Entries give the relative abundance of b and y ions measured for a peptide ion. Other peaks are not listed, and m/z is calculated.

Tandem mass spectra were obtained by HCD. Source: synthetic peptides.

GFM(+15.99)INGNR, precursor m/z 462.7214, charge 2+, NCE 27
175.119 | 6 y1
205.097 | 24 b2
289.162 | 2 y2
346.183 | 25 y3
352.133 | 34 b3
360.677 | 29 y6^2+
434.211 | 5 y7^2+
460.226 | 88 y4
465.217 | 1 b4
573.310 | 100 y5
720.346 | 56 y6

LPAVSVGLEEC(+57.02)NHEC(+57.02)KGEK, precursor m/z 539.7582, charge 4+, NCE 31
147.113 | 28 y1
211.144 | 9 b2
282.181 | 7 b3
333.177 | 15 y3
381.250 | 7 b4
468.282 | 27 b5
501.227 | 3 y8^2+
511.554 | 5 y12^3+
581.242 | 27 y9^2+
621.302 | 11 y5
624.372 | 32 b7
645.764 | 57 y10^2+
681.647 | 5 y18^3+
710.285 | 100 y11^2+
750.345 | 9 y6
766.827 | 20 y12^2+
795.338 | 51 y13^2+
844.872 | 5 y14^2+
887.404 | 7 y7
888.388 | 17 y15^2+
937.922 | 4 y16^2+
1001.447 | 4 y8

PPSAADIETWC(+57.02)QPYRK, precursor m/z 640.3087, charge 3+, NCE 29
147.113 | 12 y1
195.113 | 4 b2
282.169 | 4 y4^2+
303.214 | 5 y2
353.182 | 4 b4
424.219 | 6 b5
426.213 | 17 y6^2+
519.253 | 12 y7^2+
539.246 | 33 b6
563.330 | 100 y4
569.777 | 18 y8^2+
634.298 | 17 y9^2+
652.330 | 22 b7
690.840 | 16 y10^2+
691.389 | 40 y5
748.354 | 9 y11^2+
781.373 | 39 b8
783.872 | 10 y12^2+
819.391 | 17 y13^2+
851.419 | 69 y6
862.907 | 32 y14^2+
882.420 | 49 b9
886.907 | 5 b15^2+
911.433 | 62 y15^2+
1037.499 | 24 y7
1068.500 | 10 b10
1138.546 | 18 y8
1267.589 | 10 y9